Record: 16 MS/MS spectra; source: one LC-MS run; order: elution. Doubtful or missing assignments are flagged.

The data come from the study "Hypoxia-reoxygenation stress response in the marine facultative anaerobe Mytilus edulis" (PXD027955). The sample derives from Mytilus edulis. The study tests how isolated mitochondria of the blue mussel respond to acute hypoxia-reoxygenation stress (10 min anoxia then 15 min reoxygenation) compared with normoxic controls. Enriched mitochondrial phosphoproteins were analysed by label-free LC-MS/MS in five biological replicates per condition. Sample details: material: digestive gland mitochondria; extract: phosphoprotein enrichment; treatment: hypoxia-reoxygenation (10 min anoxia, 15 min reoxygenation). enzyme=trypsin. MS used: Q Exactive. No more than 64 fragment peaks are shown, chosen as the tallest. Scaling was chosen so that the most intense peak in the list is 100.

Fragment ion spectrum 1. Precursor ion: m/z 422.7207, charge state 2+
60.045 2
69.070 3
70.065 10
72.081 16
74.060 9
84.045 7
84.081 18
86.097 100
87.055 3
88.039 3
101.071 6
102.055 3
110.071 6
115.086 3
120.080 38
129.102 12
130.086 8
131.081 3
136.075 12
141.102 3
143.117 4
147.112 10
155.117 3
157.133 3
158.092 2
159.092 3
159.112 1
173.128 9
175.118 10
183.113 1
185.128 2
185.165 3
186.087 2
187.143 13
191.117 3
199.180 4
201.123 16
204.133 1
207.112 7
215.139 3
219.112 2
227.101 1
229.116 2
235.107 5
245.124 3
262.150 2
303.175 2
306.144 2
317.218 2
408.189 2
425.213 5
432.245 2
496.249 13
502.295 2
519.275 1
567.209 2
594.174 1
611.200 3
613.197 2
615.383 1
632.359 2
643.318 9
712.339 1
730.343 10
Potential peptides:
1. LSFAYSR via the M+1 peak	firm
Mods: none
Monoisotopic mass: 842.4287 Da
Bond coverage: 6 of 6
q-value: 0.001
Order not fixed by the main ion series: none
Peak labels: 175.118 y1 +R, 262.150 y2 +S, 425.213 y3 +Y, 496.249 y4 +A, 643.318 y5 +F, 730.343 y6 +S, 201.123 b2 +LS, 158.092 y1-NH3, 245.124 y2-NH3, 408.189 y3-NH3, 712.339 y6-H2O, 183.113 b2-H2O, 173.128 a2, 191.117 internal-FA-CO, 207.112 internal-SF-CO, 219.112 internal-FA, 235.107 internal-SF, 306.144 internal-SFA, 60.045 immonium S, 86.097 immonium L/I, 120.080 immonium F, 136.075 immonium Y

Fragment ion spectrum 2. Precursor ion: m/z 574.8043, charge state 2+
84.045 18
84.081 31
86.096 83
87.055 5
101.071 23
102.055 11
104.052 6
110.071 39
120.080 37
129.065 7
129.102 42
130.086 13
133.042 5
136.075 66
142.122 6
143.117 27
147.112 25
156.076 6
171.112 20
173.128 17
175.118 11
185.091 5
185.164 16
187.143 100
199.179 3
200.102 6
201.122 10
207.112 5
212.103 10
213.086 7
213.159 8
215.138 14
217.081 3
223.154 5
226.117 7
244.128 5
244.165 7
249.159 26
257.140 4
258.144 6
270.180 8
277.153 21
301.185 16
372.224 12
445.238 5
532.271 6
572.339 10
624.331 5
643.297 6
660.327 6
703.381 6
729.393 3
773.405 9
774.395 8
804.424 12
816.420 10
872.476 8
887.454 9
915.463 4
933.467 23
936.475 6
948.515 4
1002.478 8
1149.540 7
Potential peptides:
1. TIETMSIAGPK via the M+1 peak	firm
Mods: none
Monoisotopic mass: 1146.5955 Da
Bond coverage: 8 of 10
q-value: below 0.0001
From protein: Major vault protein (MEDL_12087, A0A8S3QQT6)
Order not fixed by the main ion series: T1-I2, S6-I7
Peak labels: 147.112 y1 +K, 244.165 y2 +P, 301.185 y3 +G, 372.224 y4 +A, 572.339 y6 +SI, 703.381 y7 +M, 804.424 y8 +T, 933.467 y9 +E, 215.138 b2 +TI, 129.102 y1-H2O, 130.086 y1-NH3, 915.463 y9-H2O, 187.143 a2, 226.117 internal-AGP, 84.045 immonium E-H2O, 84.081 immonium K-NH3, 86.096 immonium L/I, 102.055 immonium E, 104.052 immonium M

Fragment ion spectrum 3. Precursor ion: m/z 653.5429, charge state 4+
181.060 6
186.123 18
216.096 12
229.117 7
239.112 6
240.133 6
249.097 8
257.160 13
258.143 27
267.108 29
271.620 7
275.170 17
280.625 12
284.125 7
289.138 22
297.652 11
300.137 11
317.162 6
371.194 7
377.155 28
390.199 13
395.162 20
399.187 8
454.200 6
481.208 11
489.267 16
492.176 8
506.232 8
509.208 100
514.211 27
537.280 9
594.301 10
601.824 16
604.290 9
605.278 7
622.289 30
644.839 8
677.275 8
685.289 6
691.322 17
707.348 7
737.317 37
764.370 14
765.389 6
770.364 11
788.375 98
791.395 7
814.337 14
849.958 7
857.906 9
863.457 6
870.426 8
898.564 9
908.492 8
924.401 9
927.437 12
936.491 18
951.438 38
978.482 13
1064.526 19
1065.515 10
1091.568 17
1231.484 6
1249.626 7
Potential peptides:
1. HEQNIDC[+57.0215]GGGYMK[+57.0215]LYPSDVDQK	good
Mods: carbamidomethylation on C7 and carbamidomethylation on K13
Monoisotopic mass: 2610.1479 Da
Bond coverage: 16 of 21
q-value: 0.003
Order not fixed by the main ion series: H1-E2, G8-Y11, Q21-K22
Peak labels: 275.170 y2 +QK, 390.199 y3 +D, 489.267 y4 +V, 604.290 y5 +D, 691.322 y6 +S, 788.375 y7 +P, 951.438 y8 +Y, 1064.526 y9 +L, 1249.626 y10 +K[+57.0215], 857.906 y15^2, 267.108 b2 +HE, 395.162 b3 +Q, 509.208 b4 +N, 622.289 b5 +I, 737.317 b6 +D, 1231.484 b11, 257.160 y2-H2O, 258.143 y2-NH3, 770.364 y7-H2O, 249.097 b2-H2O, 377.155 b3-H2O, 239.112 a2, 594.301 a5, 229.117 internal-ID, 317.162 internal-MK[+57.0215], 399.187 internal-PSDV, 514.211 internal-PSDVD

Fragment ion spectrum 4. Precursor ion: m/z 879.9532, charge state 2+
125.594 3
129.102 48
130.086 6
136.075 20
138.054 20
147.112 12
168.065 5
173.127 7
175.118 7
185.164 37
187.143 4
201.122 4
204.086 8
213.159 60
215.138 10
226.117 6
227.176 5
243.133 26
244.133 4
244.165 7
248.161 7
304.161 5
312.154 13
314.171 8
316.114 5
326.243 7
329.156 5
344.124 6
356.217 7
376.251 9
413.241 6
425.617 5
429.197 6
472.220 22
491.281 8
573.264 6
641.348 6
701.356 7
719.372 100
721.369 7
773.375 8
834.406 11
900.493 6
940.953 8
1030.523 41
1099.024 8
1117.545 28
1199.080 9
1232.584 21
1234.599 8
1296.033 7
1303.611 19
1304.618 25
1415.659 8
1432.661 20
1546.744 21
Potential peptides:
1. VLLEADSPVDPMDKTK via the M+1 peak	firm
Mods: none
Monoisotopic mass: 1756.8917 Da
Bond coverage: 12 of 15
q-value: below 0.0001
From protein: TRPA1 (MEDL_34026, A0A8S3SII9)
Order not fixed by the main ion series: V1-L2, P8-V9, P11-M12
Peak labels: 147.112 y1 +K, 248.161 y2 +T, 376.251 y3 +K, 491.281 y4 +D, 719.372 y6 +PM, 834.406 y7 +D, 1030.523 y9 +PV, 1117.545 y10 +S, 1232.584 y11 +D, 1303.611 y12 +A, 1432.661 y13 +E, 773.375 y14^2 +L, 213.159 b2 +VL, 326.243 b3 +L, 641.348 b6 +EAD, 129.102 y1-H2O, 130.086 y1-NH3, 701.356 y6-H2O, 185.164 a2, 215.138 internal-LE-CO, 227.176 internal-LL, 243.133 internal-LE, 312.154 internal-PVD, 314.171 internal-LEA, 316.114 internal-EAD, 344.124 internal-DPM, 356.217 internal-LLE, 429.197 internal-LEAD, 472.220 internal-PMDK, 573.264 internal-PMDKT, 1304.618 y12+i

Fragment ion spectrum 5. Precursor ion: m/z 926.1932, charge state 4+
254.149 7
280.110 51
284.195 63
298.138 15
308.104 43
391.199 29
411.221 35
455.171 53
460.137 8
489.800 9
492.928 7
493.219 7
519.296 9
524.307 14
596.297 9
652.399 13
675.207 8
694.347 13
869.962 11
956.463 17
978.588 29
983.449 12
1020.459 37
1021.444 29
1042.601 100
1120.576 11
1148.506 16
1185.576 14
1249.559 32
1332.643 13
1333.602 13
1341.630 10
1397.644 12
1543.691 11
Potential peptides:
1. AVIISTC[+57.0215]EEDTNESGDNKPQDQN[+0.9840]IPAELLKPM[+15.9949]K	speculative
2. AVIISTC[+57.0215]EEDTNESGDNKPQ[+0.9840]DQNIPAELLKPM[+15.9949]K	speculative
3. AVIISTC[+57.0215]EEDTNESGDNKPQDQ[+0.9840]NIPAELLKPM[+15.9949]K	speculative
4. AVIISTC[+57.0215]EEDTNESGDN[+0.9840]KPQDQNIPAELLKPM[+15.9949]K	speculative
Peak labels, taking the likeliest candidate: 391.199 y3 +PM[+15.9949]K, 519.296 y4 +K, 1042.601 y9, 869.962 y15^2, 1120.576 y20^2, 284.195 b3 +AVI, 1333.602 b12, 1341.630 y24-NH3^2, 298.138 internal-PAE, 524.307 internal-PAELL

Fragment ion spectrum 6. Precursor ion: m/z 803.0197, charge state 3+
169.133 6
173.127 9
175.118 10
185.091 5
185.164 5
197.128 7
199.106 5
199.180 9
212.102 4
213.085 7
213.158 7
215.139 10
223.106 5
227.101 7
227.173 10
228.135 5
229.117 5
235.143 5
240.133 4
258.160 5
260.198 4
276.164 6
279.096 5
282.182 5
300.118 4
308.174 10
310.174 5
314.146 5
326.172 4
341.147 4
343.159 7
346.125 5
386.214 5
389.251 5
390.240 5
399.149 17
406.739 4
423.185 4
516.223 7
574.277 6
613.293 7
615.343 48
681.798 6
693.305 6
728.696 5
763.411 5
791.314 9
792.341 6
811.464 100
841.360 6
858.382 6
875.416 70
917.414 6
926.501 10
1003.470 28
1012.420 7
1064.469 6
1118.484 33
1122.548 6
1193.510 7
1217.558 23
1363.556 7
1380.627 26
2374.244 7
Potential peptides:
1. QANPDADMETEDYDPVPEITR via the M+1 peak	good
Mods: none
Monoisotopic mass: 2405.0329 Da
Bond coverage: 7 of 20
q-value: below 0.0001
From protein: VCP (MEDL_2453, A0A8S3PVZ6)
Order not fixed by the main ion series: Q1-N3, P4-Y13, P15-V16, P17-E18
Peak labels: 175.118 y1 +R, 276.164 y2 +T, 389.251 y3 +I, 615.343 y5 +PE, 308.174 y5^2, 811.464 y7 +PV, 926.501 y8 +D, 314.146 b3 +QAN, 258.160 y2-H2O, 326.172 internal-VPE, 346.125 internal-TED, 399.149 internal-PDAD

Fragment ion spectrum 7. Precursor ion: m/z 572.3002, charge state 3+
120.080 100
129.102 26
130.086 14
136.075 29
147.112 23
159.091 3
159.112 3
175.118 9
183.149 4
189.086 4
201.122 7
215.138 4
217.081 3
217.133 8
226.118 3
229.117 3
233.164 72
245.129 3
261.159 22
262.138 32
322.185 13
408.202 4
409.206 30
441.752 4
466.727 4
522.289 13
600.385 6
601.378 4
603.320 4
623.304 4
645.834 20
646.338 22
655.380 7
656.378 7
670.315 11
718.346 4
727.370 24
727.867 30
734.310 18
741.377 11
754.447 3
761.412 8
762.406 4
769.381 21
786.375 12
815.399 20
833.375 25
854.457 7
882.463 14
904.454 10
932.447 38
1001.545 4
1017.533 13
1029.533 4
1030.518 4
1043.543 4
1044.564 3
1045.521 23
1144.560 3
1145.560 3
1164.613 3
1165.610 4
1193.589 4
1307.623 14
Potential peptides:
1. FIYPSRDDVVIFDK via the M+1 peak	good
Mods: none
Monoisotopic mass: 1712.8774 Da
Bond coverage: 6 of 13
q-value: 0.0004
From protein: ABCB10 (MEDL_57442, A0A8S3UIP7)
Order not fixed by the main ion series: F1-I2, P4-V10
Peak labels: 147.112 y1 +K, 262.138 y2 +D, 409.206 y3 +F, 522.289 y4 +I, 645.834 y11^2, 727.370 y12^2 +Y, 261.159 b2 +FI, 129.102 y1-H2O, 130.086 y1-NH3, 233.164 a2, 670.315 internal-PSRDDV, 120.080 immonium F, 136.075 immonium Y, 646.338 y11^2+i, 727.867 y12^2+i

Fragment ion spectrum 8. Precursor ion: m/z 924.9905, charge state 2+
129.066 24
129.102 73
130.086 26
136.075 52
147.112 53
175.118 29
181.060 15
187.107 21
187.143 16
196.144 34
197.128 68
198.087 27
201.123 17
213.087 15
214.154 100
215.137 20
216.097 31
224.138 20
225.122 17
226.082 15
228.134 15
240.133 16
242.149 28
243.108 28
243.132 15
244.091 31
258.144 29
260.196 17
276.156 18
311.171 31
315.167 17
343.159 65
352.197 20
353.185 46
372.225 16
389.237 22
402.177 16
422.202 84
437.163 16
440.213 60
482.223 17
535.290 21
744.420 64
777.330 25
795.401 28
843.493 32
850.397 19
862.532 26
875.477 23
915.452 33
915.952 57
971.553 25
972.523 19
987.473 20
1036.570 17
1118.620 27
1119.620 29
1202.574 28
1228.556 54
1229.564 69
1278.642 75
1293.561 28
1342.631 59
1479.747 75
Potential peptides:
1. QIQSLC[+57.0215]FQVNQIIEK via the M+1 peak	firm
Mods: carbamidomethylation on C6
Monoisotopic mass: 1846.9611 Da
Bond coverage: 9 of 14
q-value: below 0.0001
From protein: COP9 signalosome complex subunit 4 (MEDL_24758, A0A8S3RWI4)
Order not fixed by the main ion series: Q1-I2, Q3-L5, N10-I12
Peak labels: 147.112 y1 +K, 276.156 y2 +E, 389.237 y3 +I, 744.420 y6 +NQI, 843.493 y7 +V, 971.553 y8 +Q, 1118.620 y9 +F, 1278.642 y10 +C[+57.0215], 242.149 b2 +QI, 129.102 y1-H2O, 130.086 y1-NH3, 258.144 y2-H2O, 795.401 y13-NH3^2, 224.138 b2-H2O, 225.122 b2-NH3, 352.197 b3-H2O, 353.185 b3-NH3, 440.213 b4-NH3, 987.473 b8-H2O, 214.154 a2, 1119.620 y9+i

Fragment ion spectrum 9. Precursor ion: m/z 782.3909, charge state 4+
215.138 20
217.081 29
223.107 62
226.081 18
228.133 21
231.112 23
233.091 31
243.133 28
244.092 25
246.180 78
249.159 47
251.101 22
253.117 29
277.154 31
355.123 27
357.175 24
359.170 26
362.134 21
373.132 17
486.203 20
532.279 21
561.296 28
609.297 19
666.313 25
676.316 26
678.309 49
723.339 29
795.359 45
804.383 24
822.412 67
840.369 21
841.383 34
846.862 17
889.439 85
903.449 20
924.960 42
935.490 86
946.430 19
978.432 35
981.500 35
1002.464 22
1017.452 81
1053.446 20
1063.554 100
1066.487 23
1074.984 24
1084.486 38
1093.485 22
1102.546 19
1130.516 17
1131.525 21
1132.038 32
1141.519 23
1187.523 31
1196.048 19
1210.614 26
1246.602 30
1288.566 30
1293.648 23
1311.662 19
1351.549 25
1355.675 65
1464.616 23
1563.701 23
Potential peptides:
1. LYMNIGEDDLIEVQHPLKPEDDGESIR via the M+1 peak	good
2. LYMN[+0.9840]IGEDDLIEVQHPLKPEDDGESIR	speculative
The 1 Da shift has two readings: isotope or deamidation.
Mods: none
Monoisotopic mass: 3124.5023 Da
Bond coverage: 7 of 26
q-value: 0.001
Order not fixed by the main ion series: L1-Y2, M3-L10, E12-H15, P16-K18, P19-D21, G23-R27
Peak labels, taking the likeliest candidate: 561.296 y5, 676.316 y6 +D, 1017.452 y9 +PED, 1355.675 y12 +PLK, 924.960 y16^2, 981.500 y17^2 +I, 277.154 b2 +LY, 1293.648 y23-H2O^2, 249.159 a2

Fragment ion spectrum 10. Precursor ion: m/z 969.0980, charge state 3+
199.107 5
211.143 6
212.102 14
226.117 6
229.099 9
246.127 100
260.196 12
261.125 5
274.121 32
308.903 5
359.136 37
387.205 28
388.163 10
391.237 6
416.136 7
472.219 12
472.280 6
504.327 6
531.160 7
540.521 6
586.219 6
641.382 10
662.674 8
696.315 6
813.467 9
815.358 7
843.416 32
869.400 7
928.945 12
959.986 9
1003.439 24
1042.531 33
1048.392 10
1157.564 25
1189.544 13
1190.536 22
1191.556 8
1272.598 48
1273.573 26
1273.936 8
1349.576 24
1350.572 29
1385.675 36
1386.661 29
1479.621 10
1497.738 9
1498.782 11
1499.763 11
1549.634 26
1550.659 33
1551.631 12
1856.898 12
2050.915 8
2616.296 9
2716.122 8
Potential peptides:
1. C[+57.0215]INC[+57.0215]EGWQPNM[+15.9949]ILDDGGDATHLMLK via the M+1 peak	firm
Mods: carbamidomethylation on C1, carbamidomethylation on C4 and oxidation on M11
Monoisotopic mass: 2903.2711 Da
Bond coverage: 13 of 24
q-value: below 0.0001
From protein: Adenosylhomocysteinase (MEDL_33591, A0A8S3SIQ8)
Order not fixed by the main ion series: C1-I2, C4-Q8, P9-M11, G16-D18, A19-T20, L24-K25
Peak labels: 260.196 y2 +LK, 391.237 y3 +M, 504.327 y4 +L, 641.382 y5 +H, 813.467 y7 +AT, 1042.531 y10 +GGD, 1157.564 y11 +D, 1272.598 y12 +D, 1385.675 y13 +L, 1498.782 y14 +I, 1856.898 y17 +PNM[+15.9949], 928.945 y17^2, 274.121 b2 +C[+57.0215]I, 388.163 b3 +N, 1048.392 b8, 531.160 b4-NH3, 246.127 a2, 212.102 internal-PN, 226.117 internal-QP, 261.125 internal-M[+15.9949]I, 359.136 internal-PNM[+15.9949]

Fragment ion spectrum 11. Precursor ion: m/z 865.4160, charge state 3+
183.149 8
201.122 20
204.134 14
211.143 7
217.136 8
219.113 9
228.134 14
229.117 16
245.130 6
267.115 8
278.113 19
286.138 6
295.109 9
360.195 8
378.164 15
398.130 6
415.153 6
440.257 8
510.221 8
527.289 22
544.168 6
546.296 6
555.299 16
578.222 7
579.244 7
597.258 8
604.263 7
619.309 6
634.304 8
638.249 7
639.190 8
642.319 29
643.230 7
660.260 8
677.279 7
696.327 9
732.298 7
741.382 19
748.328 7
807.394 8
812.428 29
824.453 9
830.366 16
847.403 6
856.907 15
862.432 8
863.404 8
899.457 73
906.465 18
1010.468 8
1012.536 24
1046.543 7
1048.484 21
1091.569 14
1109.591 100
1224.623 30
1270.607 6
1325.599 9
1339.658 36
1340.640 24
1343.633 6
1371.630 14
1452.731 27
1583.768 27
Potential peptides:
1. AVYNNADVYMLDDPLSAVDSHVGK via the M+1 peak	firm
Mods: none
Monoisotopic mass: 2592.2166 Da
Bond coverage: 15 of 23
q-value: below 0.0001
Order not fixed by the main ion series: A1-D7, H21-V22, G23-K24
Peak labels: 204.134 y2 +GK, 440.257 y4 +HV, 527.289 y5 +S, 642.319 y6 +D, 741.382 y7 +V, 812.428 y8 +A, 899.457 y9 +S, 1012.536 y10 +L, 1109.591 y11 +P, 555.299 y11^2, 1224.623 y12 +D, 1339.658 y13 +D, 1452.731 y14 +L, 1583.768 y15 +M, 748.328 b7, 847.403 b8 +V, 1010.468 b9 +Y, 1091.569 y11-H2O, 546.296 y11-H2O^2, 830.366 b8-NH3, 183.149 internal-PL-CO, 201.122 internal-LS, 211.143 internal-PL, 217.136 internal-ML-CO, 229.117 internal-LD, 245.130 internal-ML, 267.115 internal-YM-CO, 278.113 internal-YN, 286.138 internal-ADV, 295.109 internal-YM, 378.164 internal-DVY, 415.153 internal-NNAD

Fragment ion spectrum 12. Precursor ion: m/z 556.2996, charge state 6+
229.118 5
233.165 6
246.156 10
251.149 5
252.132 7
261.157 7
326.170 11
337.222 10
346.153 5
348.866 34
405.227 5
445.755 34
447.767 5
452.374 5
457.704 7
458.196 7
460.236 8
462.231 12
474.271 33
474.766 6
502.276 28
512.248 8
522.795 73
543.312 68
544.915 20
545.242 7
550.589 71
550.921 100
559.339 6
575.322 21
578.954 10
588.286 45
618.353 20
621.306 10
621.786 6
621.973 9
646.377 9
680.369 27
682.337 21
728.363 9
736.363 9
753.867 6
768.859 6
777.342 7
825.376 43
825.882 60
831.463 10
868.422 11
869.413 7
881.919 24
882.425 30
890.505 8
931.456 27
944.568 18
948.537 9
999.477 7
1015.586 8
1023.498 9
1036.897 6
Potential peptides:
1. KNEEFEHLIQEHDIVISLLPGPLHPEVAK via the M+1 peak	good
Mods: none
Monoisotopic mass: 3330.7612 Da
Bond coverage: 11 of 28
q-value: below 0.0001
From protein: AASS (MEDL_1587, A0A8S3PRE3)
Order not fixed by the main ion series: K1-E6, L8-H12, I16-L19, P22-L23, P25-K29
Peak labels: 543.312 y5, 680.369 y6 +H, 890.505 y8 +PL, 445.755 y8^2, 474.271 y9^2 +G, 522.795 y10^2 +P, 348.866 y10^3, 777.342 b6, 457.704 b7^2 +H, 512.248 b12^3, 825.376 b13^2 +D, 550.589 b13^3, 881.919 b14^2 +I, 588.286 b14^3, 931.456 b15^2 +V, 621.306 b15^3, 229.118 internal-DI, 251.149 internal-HL, 252.132 internal-PGP, 326.170 internal-PEV, 405.227 internal-GPLH, 502.276 internal-PGPLH, 550.921 b13^3+i, 825.882 b13^2+i, 882.425 b14^2+i

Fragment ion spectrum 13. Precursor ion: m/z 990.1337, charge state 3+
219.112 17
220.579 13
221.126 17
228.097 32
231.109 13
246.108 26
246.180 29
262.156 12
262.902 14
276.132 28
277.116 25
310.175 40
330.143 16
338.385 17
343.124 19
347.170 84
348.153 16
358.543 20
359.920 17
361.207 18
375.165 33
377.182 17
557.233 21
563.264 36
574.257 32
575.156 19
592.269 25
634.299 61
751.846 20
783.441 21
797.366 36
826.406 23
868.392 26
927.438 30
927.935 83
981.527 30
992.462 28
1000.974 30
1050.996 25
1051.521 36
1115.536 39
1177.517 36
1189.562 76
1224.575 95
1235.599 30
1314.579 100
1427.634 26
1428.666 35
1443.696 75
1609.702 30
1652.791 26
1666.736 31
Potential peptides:
1. SGTFQAFEVFGQQ[+0.9840]LLHNEHYASDDVK	speculative
2. SGTFQAFEVFGQ[+0.9840]QLLHNEHYASDDVK	speculative
3. SGTFQAFEVFGQQLLHNEHYASDDVK via the M+1 peak	speculative
From protein: SPTA (MEDL_68691, A0A8S3VPY6)
Peak labels, taking the likeliest candidate: 246.180 y2 +VK, 361.207 y3 +D, 563.264 y5 +SD, 634.299 y6 +A, 797.366 y7 +Y, 1177.517 y10 +NEH, 1314.579 y11 +H, 1427.634 y12 +L, 927.935 y16^2, 1050.996 y18^2 +VF, 1115.536 y19^2 +E, 1224.575 y21^2 +AF, 246.108 b3 +SGT, 592.269 b6 +FQA, 868.392 b8 +FE, 1428.666 b13, 992.462 y17-H2O^2, 228.097 b3-H2O, 375.165 b4-H2O, 574.257 b6-H2O, 219.112 internal-AF, 276.132 internal-FQ, 277.116 internal-FE, 330.143 internal-AFE-H2O, 347.170 internal-FQA, 348.153 internal-AFE, 377.182 internal-TFQ

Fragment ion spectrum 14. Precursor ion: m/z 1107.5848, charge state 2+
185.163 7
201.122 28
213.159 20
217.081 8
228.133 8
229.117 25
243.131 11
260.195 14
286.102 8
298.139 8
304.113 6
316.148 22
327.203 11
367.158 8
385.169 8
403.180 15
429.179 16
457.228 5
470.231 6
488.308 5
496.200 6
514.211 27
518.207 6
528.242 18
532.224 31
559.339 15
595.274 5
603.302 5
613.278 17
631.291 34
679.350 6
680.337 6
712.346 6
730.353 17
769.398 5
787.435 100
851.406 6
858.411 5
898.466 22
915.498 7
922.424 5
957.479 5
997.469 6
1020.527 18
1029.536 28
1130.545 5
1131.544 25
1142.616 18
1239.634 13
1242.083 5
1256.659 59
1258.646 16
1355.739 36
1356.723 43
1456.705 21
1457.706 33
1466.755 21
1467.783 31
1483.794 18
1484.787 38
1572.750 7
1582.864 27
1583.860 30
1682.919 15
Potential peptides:
1. DLSSEVVQVNLNQPMAEVLK via the M+1 peak	firm
Mods: none
Monoisotopic mass: 2212.1409 Da
Bond coverage: 15 of 19
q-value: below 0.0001
Order not fixed by the main ion series: D1-L2, P14-M15, E17-V18, L19-K20
Peak labels: 260.195 y2 +LK, 488.308 y4 +EV, 559.339 y5 +A, 787.435 y7 +PM, 915.498 y8 +Q, 1029.536 y9 +N, 1142.616 y10 +L, 1256.659 y11 +N, 1355.739 y12 +V, 1483.794 y13 +Q, 1582.864 y14 +V, 229.117 b2 +DL, 316.148 b3 +S, 403.180 b4 +S, 532.224 b5 +E, 631.291 b6 +V, 730.353 b7 +V, 858.411 b8 +Q, 957.479 b9 +V, 898.466 y8-NH3, 1239.634 y11-NH3, 1466.755 y13-NH3, 298.139 b3-H2O, 385.169 b4-H2O, 514.211 b5-H2O, 613.278 b6-H2O, 712.346 b7-H2O, 201.122 a2, 185.163 internal-VL-CO, 213.159 internal-VL, 217.081 internal-SE, 228.133 internal-VQ, 286.102 internal-SSE-H2O, 304.113 internal-SSE, 327.203 internal-VVQ, 429.179 internal-PMAE, 470.231 internal-NLNQ, 528.242 internal-PMAEV, 1484.787 y13+i, 1583.860 y14+i

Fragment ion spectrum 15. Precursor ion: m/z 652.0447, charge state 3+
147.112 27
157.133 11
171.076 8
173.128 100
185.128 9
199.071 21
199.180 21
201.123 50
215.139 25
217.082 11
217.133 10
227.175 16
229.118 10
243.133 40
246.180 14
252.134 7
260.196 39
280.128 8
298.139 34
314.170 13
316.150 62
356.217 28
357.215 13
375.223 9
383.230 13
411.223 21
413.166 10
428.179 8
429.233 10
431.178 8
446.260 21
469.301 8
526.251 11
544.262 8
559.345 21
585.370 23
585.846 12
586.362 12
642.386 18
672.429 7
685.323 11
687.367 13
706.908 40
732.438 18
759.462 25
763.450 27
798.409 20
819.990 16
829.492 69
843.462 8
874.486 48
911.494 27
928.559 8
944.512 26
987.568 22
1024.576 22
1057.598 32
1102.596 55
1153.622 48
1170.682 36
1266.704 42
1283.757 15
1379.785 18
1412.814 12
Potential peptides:
1. ALELEATSPIVPFTVIPR via the M+1 peak	good
Mods: none
Monoisotopic mass: 1952.0983 Da
Bond coverage: 6 of 17
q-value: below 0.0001
From protein: TTC7 (MEDL_64937, A0A8S3VAK3)
Order not fixed by the main ion series: A1-L2, L4-I10, T14-R18
Peak labels: 585.370 y5, 732.438 y6 +F, 829.492 y7 +P, 928.559 y8 +V, 185.128 b2 +AL, 314.170 b3 +E, 157.133 a2

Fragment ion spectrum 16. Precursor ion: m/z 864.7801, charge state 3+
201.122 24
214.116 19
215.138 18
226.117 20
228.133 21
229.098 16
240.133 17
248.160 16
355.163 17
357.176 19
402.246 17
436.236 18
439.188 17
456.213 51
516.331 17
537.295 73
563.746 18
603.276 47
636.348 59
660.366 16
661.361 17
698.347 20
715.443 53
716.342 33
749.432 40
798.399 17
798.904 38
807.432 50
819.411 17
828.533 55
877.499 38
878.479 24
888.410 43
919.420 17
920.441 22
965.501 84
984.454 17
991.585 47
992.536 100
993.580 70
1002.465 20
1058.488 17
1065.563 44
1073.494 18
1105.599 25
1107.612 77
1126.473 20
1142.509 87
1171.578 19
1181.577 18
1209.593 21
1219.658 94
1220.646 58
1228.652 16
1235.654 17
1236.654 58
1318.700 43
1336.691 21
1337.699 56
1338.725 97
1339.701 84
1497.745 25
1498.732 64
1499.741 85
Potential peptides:
1. TPQEFLGDNASLVNLDQLVTTSTK via the M+1 peak	firm
Mods: none
Monoisotopic mass: 2590.3126 Da
Bond coverage: 15 of 23
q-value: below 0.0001
From protein: EPN (MEDL_1906, A0A8S3PRM5)
Order not fixed by the main ion series: T1-E4, L6-D8, S11-L12, T21-S22, T23-K24
Peak labels: 248.160 y2 +TK, 436.236 y4 +TS, 537.295 y5 +T, 636.348 y6 +V, 749.432 y7 +L, 877.499 y8 +Q, 992.536 y9 +D, 1105.599 y10 +L, 1219.658 y11 +N, 1318.700 y12 +V, 456.213 b4, 603.276 b5 +F, 888.410 b8 +LGD, 1002.465 b9 +N, 1073.494 b10 +A, 1236.654 y23-H2O^2, 439.188 b4-NH3, 698.347 b6-H2O, 984.454 b9-H2O, 1142.509 b11-H2O, 355.163 internal-PQE, 357.176 internal-LDQ